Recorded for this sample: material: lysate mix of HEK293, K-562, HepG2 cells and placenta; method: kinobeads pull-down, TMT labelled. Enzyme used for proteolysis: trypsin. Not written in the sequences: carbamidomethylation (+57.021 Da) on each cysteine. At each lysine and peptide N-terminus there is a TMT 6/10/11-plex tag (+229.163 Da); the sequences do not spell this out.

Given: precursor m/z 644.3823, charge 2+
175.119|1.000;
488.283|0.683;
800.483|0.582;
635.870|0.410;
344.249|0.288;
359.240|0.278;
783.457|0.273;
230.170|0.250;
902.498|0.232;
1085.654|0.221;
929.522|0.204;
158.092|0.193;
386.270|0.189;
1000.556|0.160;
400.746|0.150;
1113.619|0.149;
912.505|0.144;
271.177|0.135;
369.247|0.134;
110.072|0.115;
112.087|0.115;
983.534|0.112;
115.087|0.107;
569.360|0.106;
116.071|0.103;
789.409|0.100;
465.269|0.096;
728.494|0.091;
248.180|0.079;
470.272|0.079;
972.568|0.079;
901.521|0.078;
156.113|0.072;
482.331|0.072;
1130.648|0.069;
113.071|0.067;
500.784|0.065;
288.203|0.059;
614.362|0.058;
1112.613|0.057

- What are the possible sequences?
  1. RISVDEALR 0.99

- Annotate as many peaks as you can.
  112.087 is imm(R-17), 158.092 is y1-17, 175.119 is y1, 230.170 is whole tag, 271.177 is y2-17, 288.203 is y2, 359.240 is y3, 386.270 is b1, 400.746 is b5^2, 465.269 is b6^2, 470.272 is y4-18, 482.331 is b2-17, 488.283 is y4, 500.784 is b7^2, 569.360 is b3-17, 635.870 is parent-17^2, 783.457 is b5-17, 789.409 is y7, 800.483 is b5, 902.498 is y8, 912.505 is b6-17, 929.522 is b6, 972.568 is a7, 983.534 is b7-17, 1000.556 is b7

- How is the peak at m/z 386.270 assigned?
  The peak at m/z 386.270 comes from b1, that is, the first residue (R), charge 1+.

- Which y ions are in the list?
  y1, y2, y3, y4, y7 and y8.